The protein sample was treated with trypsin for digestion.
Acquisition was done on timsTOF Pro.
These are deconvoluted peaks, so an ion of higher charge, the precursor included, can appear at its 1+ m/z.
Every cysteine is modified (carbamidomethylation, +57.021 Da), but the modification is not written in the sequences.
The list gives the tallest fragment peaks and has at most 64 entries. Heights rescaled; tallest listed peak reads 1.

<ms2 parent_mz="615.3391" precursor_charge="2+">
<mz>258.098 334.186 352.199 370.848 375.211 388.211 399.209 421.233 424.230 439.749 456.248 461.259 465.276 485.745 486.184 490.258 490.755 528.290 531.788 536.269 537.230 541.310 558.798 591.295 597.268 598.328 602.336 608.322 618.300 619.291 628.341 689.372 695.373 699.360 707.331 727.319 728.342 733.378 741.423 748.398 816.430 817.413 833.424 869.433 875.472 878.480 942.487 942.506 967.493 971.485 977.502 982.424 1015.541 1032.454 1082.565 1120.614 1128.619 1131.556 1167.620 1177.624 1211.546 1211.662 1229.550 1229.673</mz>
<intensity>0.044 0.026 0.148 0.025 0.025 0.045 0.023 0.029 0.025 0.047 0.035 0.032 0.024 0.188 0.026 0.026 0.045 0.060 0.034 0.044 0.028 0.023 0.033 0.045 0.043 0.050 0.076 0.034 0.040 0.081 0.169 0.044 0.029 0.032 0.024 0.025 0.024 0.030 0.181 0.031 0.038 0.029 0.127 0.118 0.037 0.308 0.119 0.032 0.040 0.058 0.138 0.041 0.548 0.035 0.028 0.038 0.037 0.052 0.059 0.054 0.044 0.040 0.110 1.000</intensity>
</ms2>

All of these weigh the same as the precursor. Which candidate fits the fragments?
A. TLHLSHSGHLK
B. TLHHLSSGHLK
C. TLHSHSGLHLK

The answer is TLHHLSSGHLK, option B.

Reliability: secure
Assigned peaks:
* 1229.673 = p
* 1015.541 = y9
* 878.480 = y8
* 485.745 = b9++
* 741.423 = y7
* 628.341 = y6
* 352.199 = b3
* 833.424 = b8
* 602.336 = b5
* 439.749 = y8++
* 388.211 = int. LHH
* 689.372 = b6
* 1128.619 = y10
* 334.186 = b3-H2O
* 541.310 = y5